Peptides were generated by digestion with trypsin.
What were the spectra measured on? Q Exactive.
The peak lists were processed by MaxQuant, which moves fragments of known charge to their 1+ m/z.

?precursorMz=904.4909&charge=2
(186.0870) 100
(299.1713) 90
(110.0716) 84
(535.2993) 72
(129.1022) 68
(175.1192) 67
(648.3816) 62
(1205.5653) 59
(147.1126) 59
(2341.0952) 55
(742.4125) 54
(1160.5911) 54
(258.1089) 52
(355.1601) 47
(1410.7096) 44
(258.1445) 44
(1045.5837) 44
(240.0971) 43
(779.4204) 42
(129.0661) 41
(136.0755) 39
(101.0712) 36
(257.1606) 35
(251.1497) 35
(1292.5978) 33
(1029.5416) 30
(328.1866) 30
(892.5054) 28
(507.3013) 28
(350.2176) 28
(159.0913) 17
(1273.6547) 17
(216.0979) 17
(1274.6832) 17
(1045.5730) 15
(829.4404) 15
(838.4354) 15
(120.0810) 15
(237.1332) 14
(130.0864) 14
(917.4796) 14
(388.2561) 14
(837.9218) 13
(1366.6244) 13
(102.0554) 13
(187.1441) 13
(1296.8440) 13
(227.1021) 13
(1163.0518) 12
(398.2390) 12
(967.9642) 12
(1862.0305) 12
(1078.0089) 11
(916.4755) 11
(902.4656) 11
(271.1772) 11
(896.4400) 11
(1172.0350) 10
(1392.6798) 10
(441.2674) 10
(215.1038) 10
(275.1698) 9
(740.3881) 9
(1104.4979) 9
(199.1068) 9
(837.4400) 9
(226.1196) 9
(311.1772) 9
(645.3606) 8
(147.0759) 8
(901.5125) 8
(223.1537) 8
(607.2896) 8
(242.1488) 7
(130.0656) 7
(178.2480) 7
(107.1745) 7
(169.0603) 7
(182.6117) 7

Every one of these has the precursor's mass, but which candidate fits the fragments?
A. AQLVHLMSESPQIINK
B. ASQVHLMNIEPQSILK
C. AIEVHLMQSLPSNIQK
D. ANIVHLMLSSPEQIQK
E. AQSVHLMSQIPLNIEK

Best fit: D
The b and y ions that match come to 1 for A, 1 for B, 3 for C, 16 for D and 1 for E.

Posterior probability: 99%
Assignments: Q immonium = 101.0712, E immonium = 102.0554, H immonium = 110.0716, y1-H2O = 129.1022, y1-NH3 = 130.0864, y1 = 147.1126, b2-NH3 = 169.0603, b2 = 186.0870, internal-PE-CO = 199.1068, internal-HL-CO = 223.1537, internal-PE = 227.1021, internal-VH = 237.1332, internal-EQ-H2O = 240.0971, internal-QI = 242.1488, internal-HL = 251.1497, y2-H2O = 257.1606, internal-EQ = 258.1089, y2-NH3 = 258.1445, a3 = 271.1772, y2 = 275.1698, b3 = 299.1713, internal-IVH = 350.2176, internal-PEQ = 355.1601, y3 = 388.2561, b4 = 398.2390, a5 = 507.3013, b5 = 535.2993, y5 = 645.3606, b6 = 648.3816, y6 = 742.4125, b7 = 779.4204, y7 = 829.4404, b8 = 892.5054, y8 = 916.4755, y9 = 1029.5416, y10 = 1160.5911